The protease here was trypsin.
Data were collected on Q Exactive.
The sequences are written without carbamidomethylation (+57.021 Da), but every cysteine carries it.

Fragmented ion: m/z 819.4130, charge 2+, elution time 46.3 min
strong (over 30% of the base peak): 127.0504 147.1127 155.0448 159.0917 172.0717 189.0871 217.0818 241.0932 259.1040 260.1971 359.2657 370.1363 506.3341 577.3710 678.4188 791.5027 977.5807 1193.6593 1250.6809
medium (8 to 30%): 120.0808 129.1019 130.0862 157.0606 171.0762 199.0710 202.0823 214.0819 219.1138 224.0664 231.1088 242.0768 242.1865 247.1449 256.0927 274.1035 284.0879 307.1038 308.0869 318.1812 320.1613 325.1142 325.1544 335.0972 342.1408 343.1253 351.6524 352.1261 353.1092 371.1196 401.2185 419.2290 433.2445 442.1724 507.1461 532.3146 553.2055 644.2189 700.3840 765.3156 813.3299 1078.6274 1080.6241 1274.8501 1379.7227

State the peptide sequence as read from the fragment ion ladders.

The neutral mass is 1636.811 Da for the 2+ precursor at m/z 819.4130.

y ladder, starting at 19.018 for water plus a proton, read from the C-terminus:
y1 147.1127: +128.0949 = K
y2 260.1971: +113.0844 = L/I
y3 359.2657: +99.0686 = V
y4 506.3341: +147.0684 = F
y5 577.3710: +71.0369 = A
y6 678.4188: +101.0478 = T
y7 791.5027: +113.0839 = L/I
y8 977.5807: +186.0780 = W
y9 1078.6274: +101.0467 = T
y10 1193.6593: +115.0319 = maybe D
y11 1250.6809: +57.0216 = G
y12 1379.7227: +129.0418 = E
From the last y ion to the intact peptide (MH+): 258.10 = maybe E + E

The b-ion series, read from the N-terminus, with a start of 1.007 (one proton):
b2 172.0717: +171.0644 = a gap that could be G + N
b3 259.1040: +87.0323 = S

From these steps alone: [gap 171.0644]SEG[gap 115.0319]TWLTAFVLK. L is written for L/I.

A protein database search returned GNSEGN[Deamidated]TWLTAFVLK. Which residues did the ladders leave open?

- GN: calculated 171.064, observed 171.0644
- N[Deamidated]: calculated 115.027, observed 115.0319
The peptide's calculated mass is 1636.810 Da.

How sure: 0.98
Fragment ions:
172.0717  b2
977.5807  y8
260.1971  y2
791.5027  y7
678.4188  y6
506.3341  y4
1250.6809  y11
147.1127  y1
241.0932  b3-H2O
259.1040  b3
1193.6593  y10
217.0818  SE internal
189.0871  SE-CO internal
155.0448  b2-NH3
359.2657  y3
577.3710  y5
159.0917  imm(W)
370.1363  b4-H2O
129.1019  y1-H2O
256.0927  SEG-H2O internal
242.0768  b3-NH3
199.0710  SE-H2O internal
1078.6274  y9
320.1613  TAF internal
419.2290  TAFV internal
371.1196  b4-NH3
401.2185  TWL internal
130.0862  y1-NH3
120.0808  imm(F)
274.1035  SEG internal
318.1812  AFV internal
1379.7227  y12
202.0823  NS internal
231.1088  a3
242.1865  y2-H2O
644.2189  b7-NH3
433.2445  LTAF internal
247.1449  FV internal
219.1138  AF internal